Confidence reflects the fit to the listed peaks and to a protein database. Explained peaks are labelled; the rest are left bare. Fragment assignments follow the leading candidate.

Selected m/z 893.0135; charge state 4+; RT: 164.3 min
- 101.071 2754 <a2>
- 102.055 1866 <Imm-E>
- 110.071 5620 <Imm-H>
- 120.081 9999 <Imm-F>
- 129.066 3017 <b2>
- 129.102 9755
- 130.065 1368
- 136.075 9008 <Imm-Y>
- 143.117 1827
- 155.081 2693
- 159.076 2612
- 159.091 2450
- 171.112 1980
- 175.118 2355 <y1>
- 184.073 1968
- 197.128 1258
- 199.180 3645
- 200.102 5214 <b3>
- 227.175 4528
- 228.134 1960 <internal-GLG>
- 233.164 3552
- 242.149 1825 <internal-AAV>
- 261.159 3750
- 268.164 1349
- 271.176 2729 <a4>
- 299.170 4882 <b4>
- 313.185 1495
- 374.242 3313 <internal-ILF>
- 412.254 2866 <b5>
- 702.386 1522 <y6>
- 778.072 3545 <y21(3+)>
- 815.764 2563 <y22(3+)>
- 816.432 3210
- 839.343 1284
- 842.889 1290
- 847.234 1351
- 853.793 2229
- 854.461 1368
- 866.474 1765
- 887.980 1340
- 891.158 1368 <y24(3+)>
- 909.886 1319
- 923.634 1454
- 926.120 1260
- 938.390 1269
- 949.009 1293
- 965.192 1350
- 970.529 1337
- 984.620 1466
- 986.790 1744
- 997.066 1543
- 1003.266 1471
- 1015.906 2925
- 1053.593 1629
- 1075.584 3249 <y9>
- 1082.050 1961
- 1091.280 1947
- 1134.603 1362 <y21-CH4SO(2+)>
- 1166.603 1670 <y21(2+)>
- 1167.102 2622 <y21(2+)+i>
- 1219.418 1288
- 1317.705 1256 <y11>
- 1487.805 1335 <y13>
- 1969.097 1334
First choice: GAAVILFLLILIGLGVAYHM(+15.99)GILEPYIKEAQAR (strong)
Mods: oxidation on M20 | Elemental formula: C169H274N40O42S | Precursor mass error: -0.2 ppm | Bond coverage: 12 of 32 | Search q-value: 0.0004 | Taxon: Brugia malayi | Measured neutral mass: 3568.025 Da | Residues the ladder does not order: G1-A2, L6-L9, G13-M20, G21-I22, L23-E24, P25-I27, K28-A32

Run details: Sample from Brugia malayi. Experimental condition: material: whole worms; time: adult male; treatment: PNGase F deglycosylation in 18O water; extract: total tryptic peptides (no enrichment). Protein digestion was performed with trypsin. Data acquired on Q Exactive.